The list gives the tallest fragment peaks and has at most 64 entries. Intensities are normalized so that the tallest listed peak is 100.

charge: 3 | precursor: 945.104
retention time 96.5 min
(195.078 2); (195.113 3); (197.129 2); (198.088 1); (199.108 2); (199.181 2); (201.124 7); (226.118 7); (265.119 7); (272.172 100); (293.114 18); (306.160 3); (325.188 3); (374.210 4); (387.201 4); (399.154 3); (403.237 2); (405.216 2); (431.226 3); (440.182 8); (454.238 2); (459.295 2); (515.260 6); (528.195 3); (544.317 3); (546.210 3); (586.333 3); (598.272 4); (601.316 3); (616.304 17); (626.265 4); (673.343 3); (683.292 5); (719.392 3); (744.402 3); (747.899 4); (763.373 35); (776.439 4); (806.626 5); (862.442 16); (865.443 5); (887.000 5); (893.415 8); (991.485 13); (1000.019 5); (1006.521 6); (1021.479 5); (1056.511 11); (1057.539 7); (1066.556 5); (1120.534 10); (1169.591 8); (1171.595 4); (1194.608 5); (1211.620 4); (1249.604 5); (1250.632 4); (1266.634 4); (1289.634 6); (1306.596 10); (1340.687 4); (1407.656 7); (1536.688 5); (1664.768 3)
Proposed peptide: YEFWGPLYIQETGEEEVFTQDPR
Probability correct: 99%
Modified residues: none | Calculated monoisotopic mass: 2832.2919 Da | Explained intensity: 62% | Backbone bonds with an ion: 17 of 22 | Source protein: Zinc finger and SCAN domain-containing protein 21 (Zscan21, Q07231) | Position in protein: 249-271 | Organism: Mus musculus
Peak annotations: 265.119 (a2) | 272.172 (y2) | 293.114 (b2) | 374.210 (int(PLY)) | 387.201 (y3) | 405.216 (int(YIQ)) | 440.182 (b3) | 515.260 (y4) | 598.272 (a4) | 616.304 (y5) | 626.265 (b4) | 683.292 (b5) | 763.373 (y6) | 862.442 (y7) | 893.415 (b7) | 991.485 (y8) | 1120.534 (y9) | 1306.596 (y11) | 1407.656 (y12) | 1536.688 (y13) | 1664.768 (y14)

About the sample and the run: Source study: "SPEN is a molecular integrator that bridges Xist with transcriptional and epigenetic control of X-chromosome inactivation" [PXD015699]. The biological material was derived from Mus musculus. Sample conditions: material: nuclear extract; extract: GFP-trap immunoprecipitate. Digestion: trypsin. Instrument = Q Exactive HF-X; fragmentation = HCD.